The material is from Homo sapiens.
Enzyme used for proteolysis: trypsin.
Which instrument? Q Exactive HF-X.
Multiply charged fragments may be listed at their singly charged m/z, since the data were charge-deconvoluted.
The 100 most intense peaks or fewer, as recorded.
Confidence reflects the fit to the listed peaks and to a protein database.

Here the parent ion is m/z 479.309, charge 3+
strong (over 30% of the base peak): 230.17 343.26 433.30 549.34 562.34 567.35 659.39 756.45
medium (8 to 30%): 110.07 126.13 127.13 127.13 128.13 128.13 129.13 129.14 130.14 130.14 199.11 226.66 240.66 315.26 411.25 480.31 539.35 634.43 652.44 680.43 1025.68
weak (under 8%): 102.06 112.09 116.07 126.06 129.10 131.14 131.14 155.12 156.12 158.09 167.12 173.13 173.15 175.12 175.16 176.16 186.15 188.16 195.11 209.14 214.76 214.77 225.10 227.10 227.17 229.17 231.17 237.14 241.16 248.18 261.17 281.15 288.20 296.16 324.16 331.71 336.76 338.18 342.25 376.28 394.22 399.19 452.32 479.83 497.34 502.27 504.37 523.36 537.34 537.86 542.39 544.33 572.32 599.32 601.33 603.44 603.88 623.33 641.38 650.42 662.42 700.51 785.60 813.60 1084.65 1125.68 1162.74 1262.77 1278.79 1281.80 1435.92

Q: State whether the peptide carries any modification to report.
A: Yes, modified as follows: a TMT 6/10/11-plex tag on the N-terminus and a TMT 6/10/11-plex tag on K2.

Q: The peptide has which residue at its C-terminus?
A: R, that is, arginine.

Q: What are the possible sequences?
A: {"(+229.16)-LK(+229.16)IPDHVR": "near certain"}

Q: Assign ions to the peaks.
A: 110.07 imm(H) | 112.09 imm(R-NH3) | 126.13 reporter ion | 127.13 reporter ion | 127.13 reporter ion | 128.13 reporter ion | 128.13 reporter ion | 129.13 reporter ion | 129.14 reporter ion | 130.14 reporter ion | 130.14 reporter ion | 131.14 reporter ion | 131.14 reporter ion | 158.09 y1-NH3 | 175.12 y1 | 230.17 intact tag | 231.17 intact tag 13C | 315.26 a1 | 343.26 b1 | 394.22 y3-NH3 | 411.25 y3 | 623.33 y5 | 700.51 b2 | 785.60 a3 | 813.60 b3 | 1025.68 b5 | 1162.74 b6 | 1435.92 p